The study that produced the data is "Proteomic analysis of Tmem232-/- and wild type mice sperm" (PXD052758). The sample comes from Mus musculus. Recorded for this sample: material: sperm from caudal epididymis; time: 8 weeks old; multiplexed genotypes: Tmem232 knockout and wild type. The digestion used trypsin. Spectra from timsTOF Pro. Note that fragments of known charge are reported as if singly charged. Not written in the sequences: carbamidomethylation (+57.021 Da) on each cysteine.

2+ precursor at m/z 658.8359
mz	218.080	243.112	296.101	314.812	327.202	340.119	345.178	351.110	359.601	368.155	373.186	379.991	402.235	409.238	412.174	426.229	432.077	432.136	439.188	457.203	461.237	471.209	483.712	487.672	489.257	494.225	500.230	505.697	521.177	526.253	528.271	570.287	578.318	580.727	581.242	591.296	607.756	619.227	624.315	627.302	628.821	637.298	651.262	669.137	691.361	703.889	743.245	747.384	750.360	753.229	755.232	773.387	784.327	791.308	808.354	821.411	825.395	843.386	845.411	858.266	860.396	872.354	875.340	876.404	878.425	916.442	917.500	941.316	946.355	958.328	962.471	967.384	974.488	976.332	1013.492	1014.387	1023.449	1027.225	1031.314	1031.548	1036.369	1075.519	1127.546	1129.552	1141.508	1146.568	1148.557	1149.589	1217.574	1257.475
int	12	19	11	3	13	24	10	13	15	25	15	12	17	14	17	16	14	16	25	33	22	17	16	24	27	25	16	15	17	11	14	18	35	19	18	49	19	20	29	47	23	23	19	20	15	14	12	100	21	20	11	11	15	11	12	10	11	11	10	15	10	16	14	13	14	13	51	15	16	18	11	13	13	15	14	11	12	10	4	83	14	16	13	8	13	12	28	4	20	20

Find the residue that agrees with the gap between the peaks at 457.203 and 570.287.
The two peaks differ by 113.084; this matches leucine or isoleucine (L/I), residue mass 113.084.

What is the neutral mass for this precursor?
With 1.00728 as the proton mass, (m/z − 1.00728) × 2 = 1315.657 Da.

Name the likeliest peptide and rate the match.
VADGGGIGVVEESK
Match probability: 0.99

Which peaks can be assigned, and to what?
327.202 → internal-GIGV
345.178 → y3-H2O
439.188 → b6-H2O
457.203 → b6
570.287 → b7
591.296 → y5
627.302 → b8
747.384 → y7
917.500 → y9
1031.548 → y11
1129.552 → y12-NH3
1146.568 → y12

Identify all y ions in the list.
y5, y7, y9, y11 and y12.

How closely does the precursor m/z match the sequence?
The calculated value is m/z 658.8383, and the resulting error is -3.6 ppm.

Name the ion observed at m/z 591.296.
The ion observed at m/z 591.296 is y5. It represents the last 5 residues (VEESK), charge 1+.